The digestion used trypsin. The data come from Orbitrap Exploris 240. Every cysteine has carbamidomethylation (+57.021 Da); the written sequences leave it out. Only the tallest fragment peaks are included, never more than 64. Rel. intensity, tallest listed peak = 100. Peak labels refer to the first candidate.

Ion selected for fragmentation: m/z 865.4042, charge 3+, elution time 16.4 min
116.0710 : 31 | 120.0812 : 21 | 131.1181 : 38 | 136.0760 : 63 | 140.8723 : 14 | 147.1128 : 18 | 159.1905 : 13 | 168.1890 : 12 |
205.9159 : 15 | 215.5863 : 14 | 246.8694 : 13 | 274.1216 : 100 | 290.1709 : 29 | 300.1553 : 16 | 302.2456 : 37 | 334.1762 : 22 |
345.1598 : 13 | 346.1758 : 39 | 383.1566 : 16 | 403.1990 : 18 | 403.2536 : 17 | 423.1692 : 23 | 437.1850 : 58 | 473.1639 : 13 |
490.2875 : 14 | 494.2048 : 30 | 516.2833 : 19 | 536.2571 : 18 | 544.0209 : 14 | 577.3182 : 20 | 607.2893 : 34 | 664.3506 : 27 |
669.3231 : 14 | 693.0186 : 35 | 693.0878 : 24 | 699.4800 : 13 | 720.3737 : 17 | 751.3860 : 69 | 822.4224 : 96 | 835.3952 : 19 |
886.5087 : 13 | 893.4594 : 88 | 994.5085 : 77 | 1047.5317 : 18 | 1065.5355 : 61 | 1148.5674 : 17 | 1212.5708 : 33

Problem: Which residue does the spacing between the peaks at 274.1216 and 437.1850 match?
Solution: Here the gap is 163.0634, a match for tyrosine (Y) with its residue mass of 163.0633.

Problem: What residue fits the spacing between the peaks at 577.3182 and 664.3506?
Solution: Gap 87.0324: serine (S), residue mass 87.0320.

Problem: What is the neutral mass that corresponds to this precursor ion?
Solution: Result 2593.191 Da; calc: (m/z − 1.00728) × 3.

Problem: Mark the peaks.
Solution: 120.0812 [imm. F], 136.0760 [imm. Y], 147.1128 [y1], 274.1216 [b2], 290.1709 [y2], 300.1553 [ALD internal], 334.1762 [YVA internal], 403.1990 [y8-17^2], 403.2536 [y3], 423.1692 [CYV internal], 437.1850 [b3], 490.2875 [y4], 494.2048 [CYVA internal], 536.2571 [b4], 577.3182 [y5], 607.2893 [b5], 664.3506 [y6], 720.3737 [b6], 751.3860 [y7], 822.4224 [y8], 835.3952 [b7], 893.4594 [y9], 994.5085 [y10], 1212.5708 [b10]

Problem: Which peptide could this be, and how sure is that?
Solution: LCYVALDFETEMQTAASSSSLE(+14.02)K
Estimated confidence: 90%
Other possibilities: none found

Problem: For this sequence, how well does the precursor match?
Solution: The mass error is -0.8 ppm, as the calculated m/z is 865.4049.